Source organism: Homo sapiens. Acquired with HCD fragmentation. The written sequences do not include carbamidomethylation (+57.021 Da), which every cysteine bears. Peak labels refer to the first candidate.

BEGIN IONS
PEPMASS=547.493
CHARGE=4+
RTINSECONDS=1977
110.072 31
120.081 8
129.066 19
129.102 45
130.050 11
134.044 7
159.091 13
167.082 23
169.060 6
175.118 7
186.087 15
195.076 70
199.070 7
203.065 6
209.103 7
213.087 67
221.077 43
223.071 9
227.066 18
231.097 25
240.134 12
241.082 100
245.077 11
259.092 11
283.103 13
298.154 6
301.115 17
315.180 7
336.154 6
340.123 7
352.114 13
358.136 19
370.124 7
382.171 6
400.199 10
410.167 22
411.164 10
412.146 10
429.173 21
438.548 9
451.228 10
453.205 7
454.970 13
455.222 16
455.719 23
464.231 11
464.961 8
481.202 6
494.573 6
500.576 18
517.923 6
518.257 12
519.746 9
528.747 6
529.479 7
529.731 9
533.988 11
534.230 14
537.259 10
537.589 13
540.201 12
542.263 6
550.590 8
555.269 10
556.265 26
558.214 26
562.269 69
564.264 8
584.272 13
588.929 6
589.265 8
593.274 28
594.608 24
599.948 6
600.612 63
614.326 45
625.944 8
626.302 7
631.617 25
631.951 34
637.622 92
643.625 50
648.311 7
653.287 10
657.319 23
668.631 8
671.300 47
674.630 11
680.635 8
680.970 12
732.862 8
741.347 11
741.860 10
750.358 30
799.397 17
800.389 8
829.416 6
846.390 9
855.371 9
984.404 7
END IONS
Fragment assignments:
  241.082 b2-H2O+
  562.269 y14+++
  600.612 y15+++
  643.625 y16+++
  671.300 y6+
  221.077 y2+
  110.072 immonium H
  750.358 y12++
  593.274 y10++
  558.214 y5+
  231.097 a2+
  455.719 y8-NH3++
  657.319 y11++
  429.173 y4+
  358.136 y3+
  227.066 internal ED-H2O
  500.576 y12+++
  301.115 internal DGQ
  799.397 y7+
  455.222 y8-H2O++
  186.087 internal GQ
  159.091 immonium W
  584.272 y10-H2O++
  540.201 y5-H2O+
  464.231 y8++
  245.077 internal ED
  259.092 b2+
  741.347 y12-H2O++
  411.164 y4-H2O+
  653.287 y6-H2O+
  451.228 internal LEAH
  400.199 y7++
  438.548 y11+++
  519.746 y9-H2O++
  370.124 b3-H2O+
  209.103 internal AH
  134.044 y1+
  315.180 internal WK
  340.123 y3-H2O+
  648.311 y11-H2O++
  984.404 b8-H2O+
  528.747 y9++
  203.065 y2-H2O+
  336.154 y6++
Putative peptide: EEEDGQWKEEQKLEAHSD (confidence 99%)
Formula: C91H135N25O38
Calculated monoisotopic mass: 2185.9400 Da
Share of listed intensity explained: 51%
Bonds covered: 15 of 17
Protein: Protein SEC13 homolog (SEC13, P55735)
Precursor neutral mass: 2185.943 Da
Residues whose order the peaks leave open: G5-Q6